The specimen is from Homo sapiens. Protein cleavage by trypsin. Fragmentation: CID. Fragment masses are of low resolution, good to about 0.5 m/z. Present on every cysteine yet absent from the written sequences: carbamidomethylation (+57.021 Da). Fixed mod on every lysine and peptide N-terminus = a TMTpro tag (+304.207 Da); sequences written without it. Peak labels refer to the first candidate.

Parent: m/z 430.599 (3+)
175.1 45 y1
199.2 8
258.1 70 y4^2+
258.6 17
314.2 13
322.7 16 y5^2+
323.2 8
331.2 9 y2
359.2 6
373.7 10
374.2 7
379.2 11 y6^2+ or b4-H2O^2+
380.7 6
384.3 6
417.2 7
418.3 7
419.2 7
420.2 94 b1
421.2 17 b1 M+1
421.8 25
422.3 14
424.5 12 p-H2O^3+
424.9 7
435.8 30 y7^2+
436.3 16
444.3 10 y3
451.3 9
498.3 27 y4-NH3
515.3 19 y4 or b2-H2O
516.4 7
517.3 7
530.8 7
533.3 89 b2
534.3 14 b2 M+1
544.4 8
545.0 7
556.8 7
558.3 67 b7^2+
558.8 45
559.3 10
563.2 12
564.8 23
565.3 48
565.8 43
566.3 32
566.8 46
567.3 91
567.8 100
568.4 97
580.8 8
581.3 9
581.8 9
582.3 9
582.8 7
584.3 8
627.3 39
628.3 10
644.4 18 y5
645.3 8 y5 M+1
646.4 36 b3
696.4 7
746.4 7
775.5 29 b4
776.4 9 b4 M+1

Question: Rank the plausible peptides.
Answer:
  DLIEAIRR (prob. 99%)

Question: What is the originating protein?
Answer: Migration and invasion enhancer 1 (MIEN1, Q9BRT3), residues 88 to 95.